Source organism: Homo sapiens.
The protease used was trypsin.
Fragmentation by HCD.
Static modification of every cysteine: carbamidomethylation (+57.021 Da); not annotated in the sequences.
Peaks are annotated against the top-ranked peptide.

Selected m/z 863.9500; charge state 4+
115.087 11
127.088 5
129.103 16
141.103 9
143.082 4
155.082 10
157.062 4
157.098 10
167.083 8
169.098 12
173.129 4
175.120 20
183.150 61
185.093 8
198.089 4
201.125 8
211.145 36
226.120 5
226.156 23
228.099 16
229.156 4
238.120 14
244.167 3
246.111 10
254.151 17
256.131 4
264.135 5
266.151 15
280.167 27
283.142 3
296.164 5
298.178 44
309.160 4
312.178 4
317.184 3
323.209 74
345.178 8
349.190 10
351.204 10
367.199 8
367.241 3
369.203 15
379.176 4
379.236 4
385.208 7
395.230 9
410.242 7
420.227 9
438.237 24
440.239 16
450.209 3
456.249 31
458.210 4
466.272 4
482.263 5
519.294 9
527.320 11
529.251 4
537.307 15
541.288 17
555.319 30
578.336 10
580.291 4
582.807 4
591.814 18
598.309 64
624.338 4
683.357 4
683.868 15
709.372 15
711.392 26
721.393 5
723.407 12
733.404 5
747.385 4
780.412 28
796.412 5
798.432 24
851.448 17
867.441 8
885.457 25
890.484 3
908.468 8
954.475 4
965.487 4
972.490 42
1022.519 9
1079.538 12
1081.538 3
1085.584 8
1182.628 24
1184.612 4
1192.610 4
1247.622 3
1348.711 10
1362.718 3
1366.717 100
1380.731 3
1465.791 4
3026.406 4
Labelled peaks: y1 +R at 175.12; y2 +H at 312.18; y3 +G at 369.20; y4 +A at 440.24; y5 +T at 541.29; y6 +G at 598.31; y7 +L at 711.39; y8 +S at 798.43; y9 +S at 885.46; y10 +S at 972.49; y11 +L at 1085.58; y12 +P at 1182.63; y12 2+ at 591.81; y14 +PS at 1366.72; y14 2+ at 683.87; y14 3+ at 456.25; b10 at 1022.52; b12 2+ +AA at 582.81; b27 2+ at 1184.61; y6-H2O at 580.29; y8-H2O at 780.41; y9-H2O at 867.44; y10-H2O at 954.48; y14-H2O at 1348.71; y24-NH3 2+ at 1079.54; b3-H2O at 296.16; b31-H2O 2+ at 1362.72; int(AA-CO) at 115.09; int(PG-CO) at 127.09; int(PA-CO) at 141.10; int(AA) at 143.08; int(PG) at 155.08; int(PS-CO) at 157.10; int(PS-H2O) at 167.08; int(PA) at 169.10; int(SL-CO) at 173.13; int(LP-CO) at 183.15; int(PS) at 185.09; int(SL) at 201.13; int(LP) at 211.15; int(GPA) at 226.12; int(PK) at 226.16; int(SSA-H2O) at 228.10; int(PGT-H2O) at 238.12; int(SSA) at 246.11; int(PGT) at 256.13; int(PAP) at 266.15; int(SLP-H2O) at 280.17; int(GGPA) at 283.14; int(SLP) at 298.18; int(PPK) at 323.21; int(SSLG) at 345.18; int(PAPL) at 379.24; int(PLSS) at 385.21; int(SLPP) at 395.23; int(PGTMA) at 458.21; int(PAPLS) at 466.27; int(PSPLS) at 482.26; int(PGTMAA) at 529.25; int(PPKPGT) at 578.34
Sequence: [Acetyl]-ASLPPKPGTMAAGGGGPAPLSSAAPSPLSSSLGTAGHR 80%; alternatively ASLPPK[Acetyl]PGTMAAGGGGPAPLSSAAPSPLSSSLGTAGHR 5%
Localization is not certain.
Organism: Homo sapiens
Neutral mass: 3451.771 Da